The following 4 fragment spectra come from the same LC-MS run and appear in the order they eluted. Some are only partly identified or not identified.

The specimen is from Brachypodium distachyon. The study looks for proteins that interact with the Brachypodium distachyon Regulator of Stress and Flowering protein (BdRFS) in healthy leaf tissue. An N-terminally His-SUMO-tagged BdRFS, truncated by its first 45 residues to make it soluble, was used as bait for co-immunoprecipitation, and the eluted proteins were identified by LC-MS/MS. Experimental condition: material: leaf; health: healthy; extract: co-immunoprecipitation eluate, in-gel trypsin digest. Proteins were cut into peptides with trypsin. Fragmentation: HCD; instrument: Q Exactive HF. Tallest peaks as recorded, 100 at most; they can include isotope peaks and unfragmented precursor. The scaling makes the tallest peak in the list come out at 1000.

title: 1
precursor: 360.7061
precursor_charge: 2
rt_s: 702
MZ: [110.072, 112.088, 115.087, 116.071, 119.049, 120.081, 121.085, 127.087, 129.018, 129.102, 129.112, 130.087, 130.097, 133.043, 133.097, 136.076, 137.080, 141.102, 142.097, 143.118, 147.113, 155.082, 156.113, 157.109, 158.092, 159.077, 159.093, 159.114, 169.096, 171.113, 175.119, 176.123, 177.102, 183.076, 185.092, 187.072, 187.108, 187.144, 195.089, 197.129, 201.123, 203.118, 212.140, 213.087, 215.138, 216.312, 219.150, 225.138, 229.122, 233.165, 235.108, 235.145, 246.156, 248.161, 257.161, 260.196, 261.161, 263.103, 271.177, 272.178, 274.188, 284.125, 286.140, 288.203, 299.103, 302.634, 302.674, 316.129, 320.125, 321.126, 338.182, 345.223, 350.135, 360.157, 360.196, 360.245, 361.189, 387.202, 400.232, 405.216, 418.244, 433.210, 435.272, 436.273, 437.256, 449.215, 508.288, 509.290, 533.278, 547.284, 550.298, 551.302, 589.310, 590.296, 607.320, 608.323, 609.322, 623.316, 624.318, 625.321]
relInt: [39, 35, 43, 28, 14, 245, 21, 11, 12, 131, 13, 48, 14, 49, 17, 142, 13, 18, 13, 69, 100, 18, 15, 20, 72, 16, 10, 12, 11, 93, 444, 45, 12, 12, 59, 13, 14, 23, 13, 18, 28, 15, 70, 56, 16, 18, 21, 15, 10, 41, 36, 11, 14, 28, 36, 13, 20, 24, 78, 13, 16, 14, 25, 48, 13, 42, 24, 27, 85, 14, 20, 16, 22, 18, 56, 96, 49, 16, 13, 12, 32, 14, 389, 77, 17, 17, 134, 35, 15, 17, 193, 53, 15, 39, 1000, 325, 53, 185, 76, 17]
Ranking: unknown

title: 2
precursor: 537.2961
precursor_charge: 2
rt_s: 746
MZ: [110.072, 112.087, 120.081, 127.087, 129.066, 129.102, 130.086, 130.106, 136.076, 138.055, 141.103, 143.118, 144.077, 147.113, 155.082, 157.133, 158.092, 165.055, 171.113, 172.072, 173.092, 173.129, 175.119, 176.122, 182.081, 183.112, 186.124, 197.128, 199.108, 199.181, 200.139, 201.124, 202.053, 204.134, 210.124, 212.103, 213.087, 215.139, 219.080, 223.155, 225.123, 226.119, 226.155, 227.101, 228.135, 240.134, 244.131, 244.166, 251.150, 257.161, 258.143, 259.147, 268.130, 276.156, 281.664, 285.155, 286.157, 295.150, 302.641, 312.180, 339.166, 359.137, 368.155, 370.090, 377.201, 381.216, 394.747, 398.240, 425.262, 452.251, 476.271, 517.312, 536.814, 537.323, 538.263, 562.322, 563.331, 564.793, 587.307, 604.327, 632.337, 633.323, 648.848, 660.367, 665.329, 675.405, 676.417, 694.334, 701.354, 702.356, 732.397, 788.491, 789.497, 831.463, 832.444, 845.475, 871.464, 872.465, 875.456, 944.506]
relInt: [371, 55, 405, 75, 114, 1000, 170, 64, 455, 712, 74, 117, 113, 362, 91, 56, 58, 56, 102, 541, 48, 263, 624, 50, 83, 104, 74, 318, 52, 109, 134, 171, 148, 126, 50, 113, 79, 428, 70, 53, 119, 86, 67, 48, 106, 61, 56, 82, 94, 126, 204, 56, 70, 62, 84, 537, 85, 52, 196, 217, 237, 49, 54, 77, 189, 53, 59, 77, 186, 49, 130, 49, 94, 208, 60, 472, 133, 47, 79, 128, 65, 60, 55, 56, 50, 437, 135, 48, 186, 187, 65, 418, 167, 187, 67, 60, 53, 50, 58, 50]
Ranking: {"EINLQVTEK": "almost certain"}
Calculated monoisotopic mass: 1072.5764 Da; Matched intensity: 23%; Bonds covered: 6 of 8
Marked peaks: 129.102 (y1-H2O) | 130.086 (y1-NH3) | 130.106 (y1-H2O iso1) | 147.113 (y1) | 215.139 (a2) | 225.123 (b2-H2O) | 258.143 (y2-H2O) | 259.147 (y2-H2O iso1) | 276.156 (y2) | 339.166 (b3-H2O) | 377.201 (y3) | 452.251 (b4-H2O) | 476.271 (y4) | 587.307 (y5-NH3) | 604.327 (y5) | 831.463 (y7)

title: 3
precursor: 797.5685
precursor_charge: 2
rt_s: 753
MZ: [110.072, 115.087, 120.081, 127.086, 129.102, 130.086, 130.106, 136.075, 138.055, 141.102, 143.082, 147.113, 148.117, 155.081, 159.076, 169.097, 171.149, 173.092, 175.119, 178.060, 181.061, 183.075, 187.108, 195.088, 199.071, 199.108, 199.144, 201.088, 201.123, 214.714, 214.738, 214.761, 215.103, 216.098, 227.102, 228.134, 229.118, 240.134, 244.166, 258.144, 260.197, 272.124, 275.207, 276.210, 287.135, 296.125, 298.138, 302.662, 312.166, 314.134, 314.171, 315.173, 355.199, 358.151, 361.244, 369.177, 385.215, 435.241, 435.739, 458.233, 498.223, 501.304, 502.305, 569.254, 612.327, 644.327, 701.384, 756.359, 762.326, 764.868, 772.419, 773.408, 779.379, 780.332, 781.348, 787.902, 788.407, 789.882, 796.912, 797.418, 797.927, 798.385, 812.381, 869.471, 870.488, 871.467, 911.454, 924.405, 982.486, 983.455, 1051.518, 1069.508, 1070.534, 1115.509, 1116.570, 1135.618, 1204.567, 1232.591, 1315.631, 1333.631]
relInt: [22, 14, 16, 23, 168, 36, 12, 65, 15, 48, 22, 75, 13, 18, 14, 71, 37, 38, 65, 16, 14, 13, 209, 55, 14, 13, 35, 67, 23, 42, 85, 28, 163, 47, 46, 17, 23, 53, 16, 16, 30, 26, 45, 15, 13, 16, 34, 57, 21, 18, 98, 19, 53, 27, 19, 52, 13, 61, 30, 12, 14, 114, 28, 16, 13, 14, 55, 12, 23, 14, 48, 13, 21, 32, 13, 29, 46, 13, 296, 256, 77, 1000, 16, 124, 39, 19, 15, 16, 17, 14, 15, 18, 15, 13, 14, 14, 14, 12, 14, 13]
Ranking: not identified

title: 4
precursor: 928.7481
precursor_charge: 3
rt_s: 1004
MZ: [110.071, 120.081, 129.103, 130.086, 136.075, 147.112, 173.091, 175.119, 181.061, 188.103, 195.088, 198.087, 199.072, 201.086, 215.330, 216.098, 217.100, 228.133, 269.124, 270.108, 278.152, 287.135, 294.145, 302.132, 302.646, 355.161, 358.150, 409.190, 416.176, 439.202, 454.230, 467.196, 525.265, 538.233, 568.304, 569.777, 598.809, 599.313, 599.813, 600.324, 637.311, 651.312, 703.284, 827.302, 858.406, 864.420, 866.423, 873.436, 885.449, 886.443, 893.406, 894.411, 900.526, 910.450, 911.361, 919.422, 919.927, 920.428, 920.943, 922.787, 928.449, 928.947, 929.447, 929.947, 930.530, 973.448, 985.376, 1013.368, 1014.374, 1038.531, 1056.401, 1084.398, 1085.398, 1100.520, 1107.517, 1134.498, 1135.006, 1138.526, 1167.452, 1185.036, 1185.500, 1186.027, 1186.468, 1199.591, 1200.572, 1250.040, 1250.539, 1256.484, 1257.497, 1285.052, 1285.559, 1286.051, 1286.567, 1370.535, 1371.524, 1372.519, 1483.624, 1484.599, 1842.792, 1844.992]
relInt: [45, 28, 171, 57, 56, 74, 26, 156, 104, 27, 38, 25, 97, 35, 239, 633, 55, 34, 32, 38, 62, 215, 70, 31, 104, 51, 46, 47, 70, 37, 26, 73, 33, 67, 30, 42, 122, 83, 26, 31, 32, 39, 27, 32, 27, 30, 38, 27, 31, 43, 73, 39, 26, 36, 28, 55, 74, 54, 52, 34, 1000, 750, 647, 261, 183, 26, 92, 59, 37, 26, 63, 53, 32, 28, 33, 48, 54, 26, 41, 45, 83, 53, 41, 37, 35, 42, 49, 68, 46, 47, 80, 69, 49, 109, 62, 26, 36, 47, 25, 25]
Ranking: no confident match